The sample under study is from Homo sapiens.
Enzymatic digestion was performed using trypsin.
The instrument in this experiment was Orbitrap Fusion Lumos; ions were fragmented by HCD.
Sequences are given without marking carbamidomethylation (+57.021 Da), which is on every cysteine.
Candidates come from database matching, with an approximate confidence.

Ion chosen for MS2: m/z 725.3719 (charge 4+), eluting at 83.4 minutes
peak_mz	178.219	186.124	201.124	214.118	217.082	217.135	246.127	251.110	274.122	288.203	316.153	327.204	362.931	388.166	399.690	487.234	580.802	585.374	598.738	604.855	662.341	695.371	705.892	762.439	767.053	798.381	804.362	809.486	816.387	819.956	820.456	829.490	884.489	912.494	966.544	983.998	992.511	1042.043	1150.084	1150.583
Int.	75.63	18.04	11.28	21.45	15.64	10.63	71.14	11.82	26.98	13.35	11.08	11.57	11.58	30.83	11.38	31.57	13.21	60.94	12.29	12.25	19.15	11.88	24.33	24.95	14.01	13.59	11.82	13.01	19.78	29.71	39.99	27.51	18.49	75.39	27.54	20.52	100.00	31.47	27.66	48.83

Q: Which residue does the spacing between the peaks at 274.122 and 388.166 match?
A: The difference is 114.044, which corresponds to asparagine (N), residue mass 114.043.

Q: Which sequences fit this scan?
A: CINVLSEVCGQDITTK(+114.04)HMLPTVLR (prob. 99%)

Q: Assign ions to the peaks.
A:
ion	m/z
int(NV-CO)	186.124
int(LS)	201.124
int(NV)	214.118
int(SE)	217.082
a2	246.127
b2	274.122
y2	288.203
int(SEV)	316.153
int(INV)	327.204
b3	388.166
b4	487.234
y5	585.374
y9²⁺	604.855
y11²⁺	705.892
y12²⁺	762.439
y19³⁺	767.053
b7-H2O	798.381
b7	816.387
y13²⁺	819.956
y13²⁺ M+1	820.456
y7	829.490
y15²⁺	912.494
y8	966.544
y16-NH3²⁺	983.998
y16²⁺	992.511
y17²⁺	1042.043
y19²⁺	1150.084
y19²⁺ M+1	1150.583

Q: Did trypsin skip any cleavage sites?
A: Missed cleavages: none.